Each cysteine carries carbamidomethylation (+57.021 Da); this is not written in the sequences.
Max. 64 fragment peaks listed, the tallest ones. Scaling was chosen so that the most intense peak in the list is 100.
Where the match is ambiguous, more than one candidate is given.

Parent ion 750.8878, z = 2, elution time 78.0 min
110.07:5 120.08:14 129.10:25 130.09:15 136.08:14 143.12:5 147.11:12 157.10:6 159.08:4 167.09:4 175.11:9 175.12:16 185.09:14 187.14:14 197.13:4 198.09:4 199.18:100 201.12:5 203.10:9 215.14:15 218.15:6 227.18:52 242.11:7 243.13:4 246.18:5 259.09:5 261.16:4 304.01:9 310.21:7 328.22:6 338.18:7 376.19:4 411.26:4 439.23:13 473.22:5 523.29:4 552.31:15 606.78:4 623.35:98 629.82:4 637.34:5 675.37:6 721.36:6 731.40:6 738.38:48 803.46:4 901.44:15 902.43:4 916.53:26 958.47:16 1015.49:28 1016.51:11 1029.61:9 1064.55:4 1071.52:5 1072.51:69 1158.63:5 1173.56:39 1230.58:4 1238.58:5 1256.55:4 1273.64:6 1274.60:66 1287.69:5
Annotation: y2 +YR = 338.18, y3 +T = 439.23, y4 +L = 552.31, y5 +A = 623.35, y6 +N[+0.9840] = 738.38, y7 +Y = 901.44, y8 +G = 958.47, y9 +G = 1015.49, y10 +G = 1072.51, y11 +T = 1173.56, y12 +T = 1274.60, b2 +II = 227.18, b3 +T = 328.22, b3-H2O = 310.21, b4-H2O = 411.26, a2 = 199.18, TG internal = 159.08, TT-CO internal = 175.11, TT-H2O internal = 185.09, IT-CO internal = 187.14, IT-H2O internal = 197.13, TT internal = 203.10, IT internal = 215.14, Imm-Y = 136.08
Possible peptides:
- IITTGGGYN[+0.9840]ALTYR: 0.99
Modified residues: deamidation on N9; Calculated mass: 1499.7620 Da; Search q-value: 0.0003; Taxon: Helicobacter cinaedi; Stretches of unproven order: Y13-R14

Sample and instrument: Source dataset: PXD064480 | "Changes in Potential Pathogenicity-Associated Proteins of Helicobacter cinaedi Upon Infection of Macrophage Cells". Sample species: Helicobacter cinaedi CCUG 18818 = ATCC BAA-847. Sample conditions: strain: ATCC BAA-847. The proteins were cleaved with trypsin. The instrument in this experiment was Q Exactive HF.